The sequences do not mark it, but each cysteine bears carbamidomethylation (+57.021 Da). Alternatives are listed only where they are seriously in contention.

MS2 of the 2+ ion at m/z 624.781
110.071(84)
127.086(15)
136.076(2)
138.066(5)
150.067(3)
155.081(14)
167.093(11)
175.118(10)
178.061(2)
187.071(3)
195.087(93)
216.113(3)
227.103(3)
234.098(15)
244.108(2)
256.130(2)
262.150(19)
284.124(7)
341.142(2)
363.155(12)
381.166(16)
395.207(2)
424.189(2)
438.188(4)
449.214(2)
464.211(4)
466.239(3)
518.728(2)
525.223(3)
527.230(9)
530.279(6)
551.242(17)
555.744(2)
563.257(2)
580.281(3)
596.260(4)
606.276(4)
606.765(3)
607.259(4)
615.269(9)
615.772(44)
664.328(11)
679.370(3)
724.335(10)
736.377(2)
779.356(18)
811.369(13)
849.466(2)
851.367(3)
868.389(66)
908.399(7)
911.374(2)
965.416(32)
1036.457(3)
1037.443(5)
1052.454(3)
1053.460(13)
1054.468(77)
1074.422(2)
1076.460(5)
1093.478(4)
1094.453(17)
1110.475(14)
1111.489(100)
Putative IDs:
  HGWGSGSNAGYR [99%]
PTMs: none
Molecular formula: C53H73N19O17
Calculated mass: 1247.5432 Da
Explained intensity: 67%
Bonds covered: 10 of 11
Observed mass: 1247.547 Da
Order not fixed by the main ion series: G6-S7
Matched peaks: 175.118 is y1, 395.207 is y3, 466.239 is y4, 580.281 is y5, 724.335 is y7, 811.369 is y8, 868.389 is y9, 1054.468 is y10, 1111.489 is y11, 195.087 is b2, 381.166 is b3, 438.188 is b4, 525.223 is b5, 911.374 is b10, 449.214 is y4-NH3, 563.257 is y5-NH3, 851.367 is y9-NH3, 1036.457 is y10-H2O, 1037.443 is y10-NH3, 518.728 is y10-H2O++, 1093.478 is y11-H2O, 363.155 is b3-H2O, 167.093 is a2, 615.772 is p-H2O++, 216.113 is int(GW-CO), 244.108 is int(GW), 110.071 is immonium H, 136.076 is immonium Y

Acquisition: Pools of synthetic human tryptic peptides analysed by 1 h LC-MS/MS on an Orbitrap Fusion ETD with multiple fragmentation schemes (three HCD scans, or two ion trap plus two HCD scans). Recorded for this sample: run type: standard. Fragmentation mode: HCD. Source: synthetic peptides.